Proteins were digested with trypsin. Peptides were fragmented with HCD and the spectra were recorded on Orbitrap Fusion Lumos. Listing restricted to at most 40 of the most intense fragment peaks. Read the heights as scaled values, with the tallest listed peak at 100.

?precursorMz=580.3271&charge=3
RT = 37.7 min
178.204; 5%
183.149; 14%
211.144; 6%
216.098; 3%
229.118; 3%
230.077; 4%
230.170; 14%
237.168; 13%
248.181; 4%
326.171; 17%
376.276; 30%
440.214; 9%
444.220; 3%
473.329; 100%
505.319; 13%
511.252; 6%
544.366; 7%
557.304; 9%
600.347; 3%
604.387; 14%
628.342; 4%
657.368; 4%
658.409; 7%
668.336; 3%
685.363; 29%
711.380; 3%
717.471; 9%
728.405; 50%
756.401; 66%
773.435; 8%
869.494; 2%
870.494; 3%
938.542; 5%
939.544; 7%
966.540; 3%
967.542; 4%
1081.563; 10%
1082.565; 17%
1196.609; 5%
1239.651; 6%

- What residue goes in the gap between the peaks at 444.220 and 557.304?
  Here the gap is 113.084, a match for leucine or isoleucine (L/I) with its residue mass of 113.084.

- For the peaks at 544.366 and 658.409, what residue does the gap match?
  Subtraction gives 114.043, which matches the residue mass of asparagine (N) (114.043).

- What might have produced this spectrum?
  RSEALAGAPLDNAPK[+229.1629] - very strong, 99%

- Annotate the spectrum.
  [(183.149, "internal PL-CO"), (211.144, "internal PL"), (229.118, "internal LD"), (230.077, "internal DN"), (230.170, "whole tag"), (237.168, "y2^2"), (326.171, "internal PLD"), (376.276, "y1"), (440.214, "internal PLDN"), (444.220, "b4"), (473.329, "y2"), (511.252, "internal PLDNA"), (544.366, "y3"), (557.304, "b5"), (600.347, "a6"), (628.342, "b6"), (657.368, "a7"), (658.409, "y4"), (668.336, "b7-NH3"), (685.363, "b7"), (728.405, "a8"), (756.401, "b8"), (773.435, "y5"), (869.494, "y6-NH3"), (938.542, "a10"), (966.540, "b10"), (1081.563, "b11")]